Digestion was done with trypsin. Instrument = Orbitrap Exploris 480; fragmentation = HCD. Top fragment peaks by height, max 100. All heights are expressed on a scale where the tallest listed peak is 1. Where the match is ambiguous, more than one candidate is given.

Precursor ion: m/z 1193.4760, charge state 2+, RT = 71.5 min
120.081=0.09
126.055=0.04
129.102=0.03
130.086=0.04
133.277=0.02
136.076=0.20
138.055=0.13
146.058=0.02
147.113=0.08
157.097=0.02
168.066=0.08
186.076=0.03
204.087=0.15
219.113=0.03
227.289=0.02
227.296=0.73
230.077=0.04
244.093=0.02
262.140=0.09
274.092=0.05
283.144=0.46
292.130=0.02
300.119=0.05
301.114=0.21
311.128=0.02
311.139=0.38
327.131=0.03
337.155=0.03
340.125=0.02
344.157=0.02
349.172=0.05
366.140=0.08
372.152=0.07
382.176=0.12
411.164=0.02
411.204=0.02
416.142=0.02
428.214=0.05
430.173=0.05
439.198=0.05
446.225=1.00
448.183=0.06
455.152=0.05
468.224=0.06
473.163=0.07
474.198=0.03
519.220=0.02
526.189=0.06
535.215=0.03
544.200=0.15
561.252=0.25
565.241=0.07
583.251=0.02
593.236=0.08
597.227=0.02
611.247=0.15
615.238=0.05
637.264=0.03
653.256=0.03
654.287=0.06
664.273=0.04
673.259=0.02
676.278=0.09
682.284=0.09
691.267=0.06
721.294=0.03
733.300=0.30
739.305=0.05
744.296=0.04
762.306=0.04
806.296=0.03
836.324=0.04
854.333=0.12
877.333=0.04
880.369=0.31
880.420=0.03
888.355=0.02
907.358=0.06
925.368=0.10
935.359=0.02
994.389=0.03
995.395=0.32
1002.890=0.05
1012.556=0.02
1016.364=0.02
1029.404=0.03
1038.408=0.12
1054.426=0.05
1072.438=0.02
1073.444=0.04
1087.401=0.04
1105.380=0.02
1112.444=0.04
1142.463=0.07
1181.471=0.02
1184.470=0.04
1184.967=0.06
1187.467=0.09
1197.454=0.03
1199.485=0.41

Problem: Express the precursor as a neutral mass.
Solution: The calculation (m/z − 1.00728) × 2 returns 2384.937 Da.

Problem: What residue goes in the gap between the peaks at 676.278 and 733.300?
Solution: The spacing of 57.022 matches glycine (G), whose residue mass is 57.021.

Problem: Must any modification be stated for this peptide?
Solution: None.

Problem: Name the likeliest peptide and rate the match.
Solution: YFAGGDAGDAFDGFDFGDDPSDK
How sure: confident
Could also be: none in contention

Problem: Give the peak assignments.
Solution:
147.11 y1 +K
262.14 y2 +D
349.17 y3 +S
446.23 y4 +P
561.25 y5 +D
676.28 y6 +D
733.30 y7 +G
880.37 y8 +F
995.40 y9 +D
1142.46 y10 +F
1199.49 y11 +G
888.36 y17²⁺
1002.89 y20²⁺ +GGD
1038.41 y21²⁺ +A
311.14 b2 +YF
382.18 b3 +A
439.20 b4 +G
611.25 b6 +GD
682.28 b7 +A
739.31 b8 +G
854.33 b9 +D
925.37 b10 +A
1072.44 b11 +F
1187.47 b12 +D
129.10 y1-H2O
130.09 y1-NH3
428.21 y4-H2O
1181.47 y11-H2O
1029.40 y21-H2O²⁺
593.24 b6-H2O
664.27 b7-H2O
721.29 b8-H2O
836.32 b9-H2O
907.36 b10-H2O
1054.43 b11-H2O
283.14 a2
411.20 a4
583.25 a6
654.29 a7
1184.47 prec-H2O²⁺
1184.97 prec-NH3²⁺
219.11 int. FA
230.08 int. GGD
244.09 int. GDA
300.12 int. DPS
301.11 int. AGGD
120.08 immonium F
136.08 immonium Y